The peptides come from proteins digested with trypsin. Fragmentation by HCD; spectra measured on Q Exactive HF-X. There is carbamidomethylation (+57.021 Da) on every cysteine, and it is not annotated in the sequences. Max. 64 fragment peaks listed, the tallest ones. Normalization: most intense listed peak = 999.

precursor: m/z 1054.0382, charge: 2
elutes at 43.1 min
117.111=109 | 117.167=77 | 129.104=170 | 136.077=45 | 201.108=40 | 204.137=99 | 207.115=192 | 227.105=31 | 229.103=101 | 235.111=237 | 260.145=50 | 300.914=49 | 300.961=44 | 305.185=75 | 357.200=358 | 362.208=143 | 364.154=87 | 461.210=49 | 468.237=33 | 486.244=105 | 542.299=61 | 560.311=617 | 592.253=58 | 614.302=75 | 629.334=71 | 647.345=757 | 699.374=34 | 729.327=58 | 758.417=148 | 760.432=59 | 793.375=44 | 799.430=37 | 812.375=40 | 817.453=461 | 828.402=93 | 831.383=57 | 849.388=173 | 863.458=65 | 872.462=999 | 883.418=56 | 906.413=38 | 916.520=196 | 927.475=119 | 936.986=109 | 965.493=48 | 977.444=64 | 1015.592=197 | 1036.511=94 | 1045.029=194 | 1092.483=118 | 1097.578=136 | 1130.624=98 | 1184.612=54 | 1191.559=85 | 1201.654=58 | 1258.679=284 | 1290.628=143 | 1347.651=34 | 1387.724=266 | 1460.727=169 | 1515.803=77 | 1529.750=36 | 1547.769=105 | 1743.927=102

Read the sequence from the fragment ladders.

In neutral form, the 2+ precursor at m/z 1054.0382 has a mass of 2106.062 Da.

y fragments, read from the C-terminus, starting with one water and one proton (19.018):
y2 204.137: +185.119 = possibly G + K
y3 305.185: +101.048 = T
y4 362.208: +57.023 = G
y6 560.311: +198.103 = possibly P + T
y7 647.345: +87.034 = S
y8 760.432: +113.087 = L/I
y9 817.453: +57.021 = G
y10 916.520: +99.067 = V
y11 1015.592: +99.072 = V
y12 1130.624: +115.032 = D
y13 1201.654: +71.030 = A
y14 1258.679: +57.025 = G
y15 1387.724: +129.045 = E
y16 1515.803: +128.079 = K
Remainder from the last y ion to MH+: 591.27 = a gap, not read here

The b series is read from the N-terminus and starts from a proton (1.007):
b2 235.111: +234.104 = possibly A + Y, or F + S, or H + P
b3 364.154: +129.043 = E
b4 461.210: +97.056 = P
b5 592.253: +131.043 = M
b7 849.388: +257.135 = possibly A + W, or E + K, or R + T
b8 906.413: +57.025 = G
b9 977.444: +71.031 = A
b10 1092.483: +115.039 = D
b11 1191.559: +99.076 = V
b12 1290.628: +99.069 = V
b13 1347.651: +57.023 = G
b14 1460.727: +113.076 = L/I
b15 1547.769: +87.042 = S

What the steps support is [234.104]EPMKEGADVVGLS[198.103]GT[185.119]; they leave the rest open. Read L as L or I.

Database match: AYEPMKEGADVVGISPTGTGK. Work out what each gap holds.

AY weighs 234.100, for the gap of 234.104.
PT weighs 198.100, for the gap of 198.103.
GK weighs 185.116, for the gap of 185.119.
The peptide's calculated mass is 2106.030 Da.

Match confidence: 99%
Peak annotations:
| m/z | ion |
|---|---|
| 129.104 | y1-H2O |
| 136.077 | imm. Y |
| 201.108 | internal PM-CO |
| 204.137 | y2 |
| 207.115 | a2 |
| 227.105 | internal EP |
| 229.103 | internal PM |
| 235.111 | b2 |
| 260.145 | internal MK |
| 305.185 | y3 |
| 357.200 | internal PMK |
| 362.208 | y4 |
| 364.154 | b3 |
| 461.210 | b4 |
| 486.244 | internal EPMK |
| 542.299 | y6-H2O |
| 560.311 | y6 |
| 592.253 | b5 |
| 614.302 | internal PMKEGA |
| 629.334 | y7-H2O |
| 647.345 | y7 |
| 758.417 | y16(2+) |
| 760.432 | y8 |
| 817.453 | y9 |
| 831.383 | b7-H2O |
| 849.388 | b7 |
| 863.458 | y18-H2O(2+) |
| 872.462 | y18(2+) |
| 906.413 | b8 |
| 916.520 | y10 |
| 936.986 | y19(2+) |
| 977.444 | b9 |
| 1015.592 | y11 |
| 1045.029 | parent-H2O(2+) |
| 1092.483 | b10 |
| 1130.624 | y12 |
| 1191.559 | b11 |
| 1201.654 | y13 |
| 1258.679 | y14 |
| 1290.628 | b12 |
| 1347.651 | b13 |
| 1387.724 | y15 |
| 1460.727 | b14 |
| 1515.803 | y16 |
| 1529.750 | b15-H2O |
| 1547.769 | b15 |
| 1743.927 | y18 |